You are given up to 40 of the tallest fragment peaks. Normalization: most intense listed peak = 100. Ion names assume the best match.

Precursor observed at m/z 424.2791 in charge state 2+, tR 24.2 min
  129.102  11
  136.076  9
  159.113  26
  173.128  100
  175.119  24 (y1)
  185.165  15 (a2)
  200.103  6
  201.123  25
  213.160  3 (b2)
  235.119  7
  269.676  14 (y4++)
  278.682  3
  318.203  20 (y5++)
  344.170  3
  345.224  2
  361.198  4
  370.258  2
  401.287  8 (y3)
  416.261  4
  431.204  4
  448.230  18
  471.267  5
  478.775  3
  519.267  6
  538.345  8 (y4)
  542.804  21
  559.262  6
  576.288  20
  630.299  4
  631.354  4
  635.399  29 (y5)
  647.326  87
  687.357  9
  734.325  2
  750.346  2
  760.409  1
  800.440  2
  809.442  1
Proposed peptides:
- IVPHLLR: fairly confident, 90%
Theoretical neutral mass: 846.5440 Da
Source protein: Proteasome adapter and scaffold protein ECM29 (ECPAS, Q5VYK3)
Location: 337-343
Observed mass: 846.544 Da

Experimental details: The sample comes from Homo sapiens. Proteolysis: trypsin. Ions fragmented via HCD.